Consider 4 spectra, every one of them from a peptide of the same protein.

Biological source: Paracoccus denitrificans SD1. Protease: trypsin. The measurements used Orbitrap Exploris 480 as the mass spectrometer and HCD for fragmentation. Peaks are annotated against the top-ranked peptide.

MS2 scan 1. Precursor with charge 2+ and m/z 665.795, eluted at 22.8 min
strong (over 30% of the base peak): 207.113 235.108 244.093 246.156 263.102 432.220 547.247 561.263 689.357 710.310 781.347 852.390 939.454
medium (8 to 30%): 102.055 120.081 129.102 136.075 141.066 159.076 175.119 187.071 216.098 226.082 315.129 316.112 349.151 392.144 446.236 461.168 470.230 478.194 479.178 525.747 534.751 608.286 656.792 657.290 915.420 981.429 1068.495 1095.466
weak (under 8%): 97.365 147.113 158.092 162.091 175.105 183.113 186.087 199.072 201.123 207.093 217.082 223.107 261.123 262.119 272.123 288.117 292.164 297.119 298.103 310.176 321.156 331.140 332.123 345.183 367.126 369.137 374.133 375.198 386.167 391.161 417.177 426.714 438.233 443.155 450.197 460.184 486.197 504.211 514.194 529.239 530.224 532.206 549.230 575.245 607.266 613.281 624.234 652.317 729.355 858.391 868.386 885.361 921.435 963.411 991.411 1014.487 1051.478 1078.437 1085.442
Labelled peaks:
175.12 y1 +R
246.16 y2 +A
375.20 y3 +E
446.24 y4 +A
561.26 y5 +D
689.36 y6 +K
345.18 y6(2+)
426.71 y7(2+) +Y
939.45 y8 +S
470.23 y8(2+)
1068.50 y9 +E
534.75 y9(2+)
608.29 y10(2+) +F
263.10 b2 +DF
392.14 b3 +E
479.18 b4 +S
885.36 b7 +YKD
1085.44 b9 +AE
158.09 y1-NH3
921.44 y8-H2O
1051.48 y9-NH3
525.75 y9-H2O(2+)
374.13 b3-H2O
461.17 b4-H2O
624.23 b5-H2O
235.11 a2
656.79 parent-H2O(2+)
657.29 parent-NH3(2+)
272.12 internal AEA
298.10 internal DAE-H2O
316.11 internal DAE
102.06 immonium E
120.08 immonium F
136.08 immonium Y
Best hit: DFESYKDAEAR (90%)
Another precursor seems to contribute: SFNEAAYNGAER/2 at m/z 664.80, with b3 349.15, y4 432.22, b4 478.19, b5 549.23

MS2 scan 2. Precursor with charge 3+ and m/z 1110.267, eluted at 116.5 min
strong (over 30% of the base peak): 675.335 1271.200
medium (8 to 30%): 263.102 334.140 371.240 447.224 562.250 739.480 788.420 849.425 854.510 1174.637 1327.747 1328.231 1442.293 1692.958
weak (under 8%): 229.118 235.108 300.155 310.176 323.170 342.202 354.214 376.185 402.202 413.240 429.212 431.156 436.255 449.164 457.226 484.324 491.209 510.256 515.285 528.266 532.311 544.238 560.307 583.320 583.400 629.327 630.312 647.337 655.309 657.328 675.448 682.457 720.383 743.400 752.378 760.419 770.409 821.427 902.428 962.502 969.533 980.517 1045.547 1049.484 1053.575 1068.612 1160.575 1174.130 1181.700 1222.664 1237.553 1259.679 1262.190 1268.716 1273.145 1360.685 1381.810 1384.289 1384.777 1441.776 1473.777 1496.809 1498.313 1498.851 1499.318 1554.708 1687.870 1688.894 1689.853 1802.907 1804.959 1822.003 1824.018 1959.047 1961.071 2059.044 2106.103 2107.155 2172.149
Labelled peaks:
371.24 y3 +PVR
484.32 y4 +I
583.40 y5 +V
682.46 y6 +V
739.48 y7 +G
854.51 y8 +D
969.53 y9 +D
1068.61 y10 +V
1181.70 y11 +L
1268.72 y12 +S
1381.81 y13 +I
1496.81 y14 +D
1692.96 y16 +PV
1822.00 y17 +E
1959.05 y18 +H
2106.10 y19 +F
1053.58 y19(2+)
1174.13 y22(2+) +GAI
1222.66 y23(2+) +P
1271.20 y24(2+) +P
1327.75 y25(2+) +L
1384.29 y26(2+) +L
1441.78 y27(2+) +D
1498.31 y28(2+) +L
263.10 b2 +DF
334.14 b3 +A
447.22 b4 +L
562.25 b5 +D
675.34 b6 +L
788.42 b7 +L
354.21 y3-NH3
1804.96 y17-NH3
1262.19 y24-H2O(2+)
429.21 b4-H2O
544.24 b5-H2O
657.33 b6-H2O
770.41 b7-H2O
235.11 a2
647.34 a6
760.42 a7
229.12 internal LD
300.16 internal ALD
323.17 internal PPGA
342.20 internal LDL
413.24 internal ALDL
436.26 internal PPGAI
583.32 internal PPGAIF
1174.64 y22(2+) M+1
Best hit: DFALDLLPPGAIFHEPVDISLVDDGVVIPVR (99%)

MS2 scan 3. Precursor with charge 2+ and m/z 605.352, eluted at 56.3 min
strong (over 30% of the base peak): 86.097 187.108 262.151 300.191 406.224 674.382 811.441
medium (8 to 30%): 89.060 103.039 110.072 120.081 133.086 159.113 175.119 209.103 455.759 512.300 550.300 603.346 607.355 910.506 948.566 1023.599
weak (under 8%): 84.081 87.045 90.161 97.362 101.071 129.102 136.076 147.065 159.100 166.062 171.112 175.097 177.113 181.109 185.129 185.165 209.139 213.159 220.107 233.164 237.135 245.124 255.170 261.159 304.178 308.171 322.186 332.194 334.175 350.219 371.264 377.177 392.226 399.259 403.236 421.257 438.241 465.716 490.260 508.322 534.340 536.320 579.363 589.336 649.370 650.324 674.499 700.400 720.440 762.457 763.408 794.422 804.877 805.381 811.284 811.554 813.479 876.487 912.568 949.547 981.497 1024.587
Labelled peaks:
175.12 y1 +R
262.15 y2 +S
377.18 y3 +D
490.26 y4 +L
603.35 y5 +L
674.38 y6 +A
811.44 y7 +H
406.22 y7(2+)
910.51 y8 +V
455.76 y8(2+)
1023.60 y9 +L
512.30 y9(2+)
187.11 b2 +SV
300.19 b3 +L
399.26 b4 +V
536.32 b5 +H
607.36 b6 +A
304.18 b6(2+)
720.44 b7 +L
245.12 y2-NH3
794.42 y7-NH3
159.11 a2
371.26 a4
508.32 a5
579.36 a6
181.11 internal HA-CO
185.13 internal AL
185.17 internal VL-CO
209.10 internal HA
209.14 internal VH-CO
213.16 internal VL
237.14 internal VH
308.17 internal VHA
322.19 internal HAL
350.22 internal LVH
421.26 internal LVHA
86.10 immonium L/I
110.07 immonium H
Best hit: SVLVHALLDSR (99%)

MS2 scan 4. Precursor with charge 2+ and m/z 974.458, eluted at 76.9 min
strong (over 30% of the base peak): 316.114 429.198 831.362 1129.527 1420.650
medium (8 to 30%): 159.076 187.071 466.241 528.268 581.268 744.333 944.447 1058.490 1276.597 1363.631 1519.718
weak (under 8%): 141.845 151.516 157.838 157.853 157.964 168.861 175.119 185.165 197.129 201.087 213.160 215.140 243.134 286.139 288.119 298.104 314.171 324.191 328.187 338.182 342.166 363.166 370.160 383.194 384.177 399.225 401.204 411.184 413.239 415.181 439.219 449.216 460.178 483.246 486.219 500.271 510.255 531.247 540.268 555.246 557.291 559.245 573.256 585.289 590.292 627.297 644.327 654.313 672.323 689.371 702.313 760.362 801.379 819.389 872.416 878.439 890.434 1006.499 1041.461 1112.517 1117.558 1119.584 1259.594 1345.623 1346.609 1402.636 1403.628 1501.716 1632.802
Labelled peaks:
175.12 y1 +R
338.18 y2 +Y
466.24 y3 +Q
581.27 y4 +D
744.33 y5 +Y
831.36 y6 +S
944.45 y7 +L
1058.49 y8 +N
1129.53 y9 +A
1276.60 y10 +F
1363.63 y11 +S
1420.65 y12 +G
1519.72 y13 +V
760.36 y13(2+)
1632.80 y14 +L
187.07 b2 +DA
316.11 b3 +E
429.20 b4 +L
528.27 b5 +V
585.29 b6 +G
672.32 b7 +S
819.39 b8 +F
890.43 b9 +A
1117.56 b11 +NL
449.22 y3-NH3
1041.46 y8-NH3
1345.62 y11-H2O
1346.61 y11-NH3
1402.64 y12-H2O
1403.63 y12-NH3
702.31 y12-NH3(2+)
1501.72 y13-H2O
298.10 b3-H2O
411.18 b4-H2O
510.26 b5-H2O
654.31 b7-H2O
801.38 b8-H2O
872.42 b9-H2O
159.08 a2
288.12 a3
401.20 a4
500.27 a5
557.29 a6
644.33 a7
185.17 internal LV-CO
201.09 internal AE
213.16 internal LV
215.14 internal EL-CO
243.13 internal EL
314.17 internal AEL
363.17 internal GSFA
399.23 internal ELVG
413.24 internal AELV
Best hit: DAELVGSFANLSYDQYR (99%)

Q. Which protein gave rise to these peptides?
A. Glucans biosynthesis protein G (Pden_1314, A1B1M5).

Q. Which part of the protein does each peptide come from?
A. DAELVGSFANLSYDQYR (79-95), DFALDLLPPGAIFHEPVDISLVDDGVVIPVR (111-141), SVLVHALLDSR (240-250), DFESYKDAEAR (356-366).

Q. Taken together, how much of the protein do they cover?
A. The protein has 532 residues and they cover 70 of them (13%).